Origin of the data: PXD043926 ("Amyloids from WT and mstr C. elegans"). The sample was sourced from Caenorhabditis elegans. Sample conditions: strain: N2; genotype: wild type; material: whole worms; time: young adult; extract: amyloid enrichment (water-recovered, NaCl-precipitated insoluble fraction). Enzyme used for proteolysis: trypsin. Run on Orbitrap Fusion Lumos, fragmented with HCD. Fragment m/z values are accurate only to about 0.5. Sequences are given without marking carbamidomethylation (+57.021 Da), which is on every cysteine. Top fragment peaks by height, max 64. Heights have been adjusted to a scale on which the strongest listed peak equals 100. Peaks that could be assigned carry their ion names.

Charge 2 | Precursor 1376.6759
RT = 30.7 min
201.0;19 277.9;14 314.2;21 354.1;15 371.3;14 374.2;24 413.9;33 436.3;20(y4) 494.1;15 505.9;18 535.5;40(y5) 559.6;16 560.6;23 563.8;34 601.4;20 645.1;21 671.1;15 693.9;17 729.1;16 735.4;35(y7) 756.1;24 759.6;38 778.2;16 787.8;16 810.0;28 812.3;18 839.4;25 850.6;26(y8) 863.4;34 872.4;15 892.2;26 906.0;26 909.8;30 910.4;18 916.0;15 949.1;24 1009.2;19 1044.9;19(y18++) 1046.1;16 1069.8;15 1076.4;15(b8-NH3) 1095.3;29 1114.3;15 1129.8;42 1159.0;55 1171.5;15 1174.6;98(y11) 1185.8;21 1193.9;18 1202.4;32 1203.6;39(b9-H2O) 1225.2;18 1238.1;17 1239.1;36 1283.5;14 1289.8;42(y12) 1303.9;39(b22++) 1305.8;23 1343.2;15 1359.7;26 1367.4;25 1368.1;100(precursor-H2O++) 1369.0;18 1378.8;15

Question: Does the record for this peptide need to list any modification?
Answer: Modifications to report: none.

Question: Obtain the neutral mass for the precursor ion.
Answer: By the relation M = (m/z − 1.00728) × 2, M is 2751.337 Da.

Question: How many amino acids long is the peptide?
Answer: Residues: 23.

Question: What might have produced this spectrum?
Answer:
* YNCLNWLEKNKDPLNDTVVSAMK	fairly confident

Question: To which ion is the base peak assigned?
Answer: The m/z 1368.1 peak is precursor-H2O++, meaning the whole peptide after loss of water.

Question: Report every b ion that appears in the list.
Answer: b22.

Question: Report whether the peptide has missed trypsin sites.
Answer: Missed sites: 2, after K9 and K11.